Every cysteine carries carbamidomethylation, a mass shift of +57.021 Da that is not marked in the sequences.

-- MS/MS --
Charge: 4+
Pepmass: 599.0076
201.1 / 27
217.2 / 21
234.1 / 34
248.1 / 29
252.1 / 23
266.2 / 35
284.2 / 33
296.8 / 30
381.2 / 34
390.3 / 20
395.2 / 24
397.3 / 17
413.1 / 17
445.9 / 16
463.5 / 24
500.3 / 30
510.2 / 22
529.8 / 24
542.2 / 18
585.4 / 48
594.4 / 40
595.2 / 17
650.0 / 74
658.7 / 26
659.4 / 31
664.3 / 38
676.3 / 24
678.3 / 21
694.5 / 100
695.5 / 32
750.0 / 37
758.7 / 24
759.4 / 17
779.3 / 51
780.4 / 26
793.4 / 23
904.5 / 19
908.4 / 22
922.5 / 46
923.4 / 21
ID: DK(+8.01)EVS(+79.97)DDEAEEK(+8.01)EDK(+8.01)EEEK(+8.01)
Estimated confidence: secure
Chemical formula: C67[13C]24H146N15[15N]8O48P
Precursor error: +0.7 ppm
Explained intensity: 64%
Bonds covered: 13 of 18
Organism: Homo sapiens
Stretches of unproven order: D1-K2, V4-D7, E18-K19
Annotation: 234.1: b2-18, 252.1: b2, 284.2: y2, 381.2: b3, 390.3: b7-98^2, 395.2: y3-18, 397.3: y6^2, 413.1: y3, 463.5: y11^3, 529.8: y8^2, 542.2: y4, 585.4: b15-98^3 or y9-18^2, 594.4: y9^2, 658.7: y10^2, 664.3: b6-98, 678.3: y5, 694.5: y11^2, 758.7: y12^2, 779.3: b7-98, 780.4: b7-98+i, 793.4: y6, 904.5: y7-18, 908.4: b8-98 or y15-98^2, 922.5: y7, 923.4: y7+i

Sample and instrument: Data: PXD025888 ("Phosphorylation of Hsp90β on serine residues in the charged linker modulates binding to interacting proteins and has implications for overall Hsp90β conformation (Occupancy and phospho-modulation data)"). Organism: Homo sapiens. These spectra were measured on Orbitrap Fusion. Low-resolution MS/MS; allow 0.5 m/z on fragment masses.